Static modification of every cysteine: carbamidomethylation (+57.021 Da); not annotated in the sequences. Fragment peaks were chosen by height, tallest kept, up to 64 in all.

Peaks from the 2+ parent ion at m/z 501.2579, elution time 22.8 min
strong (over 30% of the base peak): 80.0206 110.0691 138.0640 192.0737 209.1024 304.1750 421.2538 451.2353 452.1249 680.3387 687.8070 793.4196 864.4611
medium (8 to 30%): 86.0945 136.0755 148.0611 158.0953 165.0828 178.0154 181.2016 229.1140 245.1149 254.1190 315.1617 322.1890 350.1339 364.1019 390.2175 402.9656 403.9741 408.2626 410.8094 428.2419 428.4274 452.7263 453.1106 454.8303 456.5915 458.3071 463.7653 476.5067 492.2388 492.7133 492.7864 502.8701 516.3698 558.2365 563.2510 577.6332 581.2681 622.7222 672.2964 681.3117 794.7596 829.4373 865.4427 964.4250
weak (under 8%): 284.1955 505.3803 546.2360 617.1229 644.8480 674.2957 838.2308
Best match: HAIVEYGGR
Confidence in the match: 90%
Modified residues: none
Elemental formula: C44H68N14O13
Theoretical neutral mass: 1000.5090 Da
Protein's organism: Haloferax mediterranei
Order not shown by the fragments: E5-R9
Annotated peaks: immonium L/I = 86.0945, immonium H = 110.0691, immonium Y = 136.0755, y1-NH3+ = 158.0953, b2+ = 209.1024, internal AIV = 284.1955, b3-H2O+ = 304.1750, b3+ = 322.1890, internal EYG = 350.1339, b4+ = 421.2538, y5-H2O+ = 563.2510, y5+ = 581.2681, y6+ = 680.3387, y7+ = 793.4196, y8+ = 864.4611

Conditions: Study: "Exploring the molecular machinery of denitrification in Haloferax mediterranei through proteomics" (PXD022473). Organism: Haloferax mediterranei ATCC 33500. The study characterises the membrane proteome of the haloarchaeon Haloferax mediterranei grown anaerobically with nitrate (denitrifying conditions). Membranes were solubilised with Triton X-100 into micelles, which were enriched for denitrification enzymes by two anion-exchange chromatography steps, and the crude extract and eluates were analysed by LC-MS/MS. Conditions of this sample: strain: R-4 (ATCC 33500); material: membrane fraction (detergent micelles); genotype: wild type; treatment: anaerobic with 50 mM nitrate (denitrifying); time: 6 days anaerobic incubation; medium: 20% salt water with 0.5% yeast extract; extract: Triton X-100 solubilised membrane proteins; method: reversed-phase peptide LC, positive ESI QTOF, Auto MS/MS. Protein cleavage by trypsin. The peptide ions were fragmented by CID.